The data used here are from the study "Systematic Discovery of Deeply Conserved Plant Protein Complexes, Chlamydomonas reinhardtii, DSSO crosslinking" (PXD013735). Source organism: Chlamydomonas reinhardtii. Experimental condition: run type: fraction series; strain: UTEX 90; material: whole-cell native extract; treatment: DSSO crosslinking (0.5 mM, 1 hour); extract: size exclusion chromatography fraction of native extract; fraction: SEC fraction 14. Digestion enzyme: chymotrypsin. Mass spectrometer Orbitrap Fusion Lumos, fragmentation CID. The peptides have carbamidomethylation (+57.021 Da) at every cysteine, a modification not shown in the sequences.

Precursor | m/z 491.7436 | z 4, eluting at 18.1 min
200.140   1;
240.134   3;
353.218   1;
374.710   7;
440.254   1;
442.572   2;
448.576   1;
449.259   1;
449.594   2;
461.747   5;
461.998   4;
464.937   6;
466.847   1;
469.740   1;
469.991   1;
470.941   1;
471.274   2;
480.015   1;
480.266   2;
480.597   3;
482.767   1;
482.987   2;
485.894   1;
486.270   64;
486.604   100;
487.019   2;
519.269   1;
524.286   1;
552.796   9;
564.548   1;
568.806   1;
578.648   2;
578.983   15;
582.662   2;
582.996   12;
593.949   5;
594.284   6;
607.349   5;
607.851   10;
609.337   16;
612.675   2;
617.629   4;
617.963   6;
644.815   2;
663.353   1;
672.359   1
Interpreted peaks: y11++ (644.815); y15+++ (593.949); y16+++ +A (617.629); y15+++ 13C (594.284); y16+++ 13C (617.963)
Putative peptide: LAM(ox)RSTGDFSKQSTKQY
Reliability: toss-up